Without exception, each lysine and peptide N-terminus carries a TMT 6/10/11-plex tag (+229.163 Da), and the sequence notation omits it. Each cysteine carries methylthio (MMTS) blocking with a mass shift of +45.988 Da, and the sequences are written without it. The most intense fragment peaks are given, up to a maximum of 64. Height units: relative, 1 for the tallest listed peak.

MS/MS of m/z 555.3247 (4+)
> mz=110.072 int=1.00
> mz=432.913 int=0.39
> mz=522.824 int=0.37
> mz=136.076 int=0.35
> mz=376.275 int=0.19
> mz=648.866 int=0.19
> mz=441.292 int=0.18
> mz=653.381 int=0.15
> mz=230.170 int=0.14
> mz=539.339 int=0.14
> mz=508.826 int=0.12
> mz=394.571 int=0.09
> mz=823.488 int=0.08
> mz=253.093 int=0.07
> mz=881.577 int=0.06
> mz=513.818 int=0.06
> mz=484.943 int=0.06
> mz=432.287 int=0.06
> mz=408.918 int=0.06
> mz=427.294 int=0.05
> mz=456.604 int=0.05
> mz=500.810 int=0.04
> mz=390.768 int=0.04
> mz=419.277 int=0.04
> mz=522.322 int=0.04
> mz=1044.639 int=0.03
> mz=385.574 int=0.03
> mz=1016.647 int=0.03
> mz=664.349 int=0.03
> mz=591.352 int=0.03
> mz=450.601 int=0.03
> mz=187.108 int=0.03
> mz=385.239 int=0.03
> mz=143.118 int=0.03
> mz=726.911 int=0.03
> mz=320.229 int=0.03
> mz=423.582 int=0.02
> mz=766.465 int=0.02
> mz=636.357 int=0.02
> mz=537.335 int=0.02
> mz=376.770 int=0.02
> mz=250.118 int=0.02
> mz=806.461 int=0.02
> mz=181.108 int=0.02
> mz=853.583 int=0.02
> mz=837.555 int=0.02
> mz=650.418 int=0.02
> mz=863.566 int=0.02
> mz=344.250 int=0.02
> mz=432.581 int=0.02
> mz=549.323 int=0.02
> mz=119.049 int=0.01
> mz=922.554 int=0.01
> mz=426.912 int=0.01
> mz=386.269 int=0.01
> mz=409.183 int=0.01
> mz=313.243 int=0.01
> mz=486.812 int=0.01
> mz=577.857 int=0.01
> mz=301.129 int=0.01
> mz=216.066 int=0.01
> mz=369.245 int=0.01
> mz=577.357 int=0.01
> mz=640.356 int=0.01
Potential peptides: {"RPAILTYHDVGLNYK": "99%"}
Modified residues: only the fixed ones
Chemical formula: C97[13C]8H166N24[15N]2O26
Precursor mass error: +1.0 ppm
Share of listed intensity explained: 82%
Order not shown by the fragments: P2-L5
Interpreted peaks: 110.072 imm H; 136.076 imm Y; 230.170 tag ion; 253.093 int. HD; 301.129 int. YH; 376.275 y1; 386.269 b1; 390.768 b5++; 394.571 b8+++; 409.183 int. HDVG; 432.287 b6-H2O++; 432.913 b9+++; 441.292 b6++; 484.943 b11+++; 513.818 b7-H2O++; 522.824 b7++; 537.335 b3-NH3; 539.339 y2; 591.352 b8++; 636.357 y3-NH3; 640.356 b9-NH3++; 648.866 b9++; 650.418 b4-NH3; 653.381 y3; 726.911 b11++; 766.465 y4; 806.461 y5-NH3; 823.488 y5; 853.583 a6; 863.566 b6-H2O; 881.577 b6; 922.554 y6; 1016.647 a7; 1044.639 b7

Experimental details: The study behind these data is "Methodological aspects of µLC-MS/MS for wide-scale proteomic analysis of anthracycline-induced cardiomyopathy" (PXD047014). Source organism: Oryctolagus cuniculus. The protease here was trypsin. These are HCD spectra acquired on Q Exactive.